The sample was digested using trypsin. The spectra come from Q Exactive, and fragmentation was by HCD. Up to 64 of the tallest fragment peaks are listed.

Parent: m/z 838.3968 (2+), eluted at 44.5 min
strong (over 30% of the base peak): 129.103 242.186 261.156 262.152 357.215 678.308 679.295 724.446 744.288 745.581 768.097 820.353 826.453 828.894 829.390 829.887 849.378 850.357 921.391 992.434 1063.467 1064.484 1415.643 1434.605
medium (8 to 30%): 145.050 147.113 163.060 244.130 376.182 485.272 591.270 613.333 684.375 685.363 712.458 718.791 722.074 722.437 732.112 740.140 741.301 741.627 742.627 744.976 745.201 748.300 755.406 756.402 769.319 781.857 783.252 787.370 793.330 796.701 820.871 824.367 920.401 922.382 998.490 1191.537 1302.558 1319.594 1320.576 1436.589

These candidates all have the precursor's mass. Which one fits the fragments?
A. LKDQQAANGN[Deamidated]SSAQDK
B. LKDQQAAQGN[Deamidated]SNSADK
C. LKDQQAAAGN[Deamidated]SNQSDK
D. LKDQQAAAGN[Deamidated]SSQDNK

Option D: LKDQQAAAGN[Deamidated]SSQDNK. b and y ions matched to peaks: 14 for A, 15 for B, 20 for C and 23 for D.

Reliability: 0.99
Fragment assignments:
829.89,parent-NH3 2+
129.10,y1-H2O
261.16,y2
829.39,parent-H2O 2+
921.39,y9
850.36,y8
992.43,y10
1063.47,y11
1434.61,y14
678.31,y6
242.19,b2
357.22,b3
1415.64,b14
826.45,b8
1302.56,y13-NH3
755.41,b7
781.86,y15 2+
998.49,b10
684.38,b6
613.33,b5
591.27,y5
147.11,y1
376.18,y3
793.33,y7
244.13,y2-NH3
1191.54,y12
485.27,b4
1319.59,y13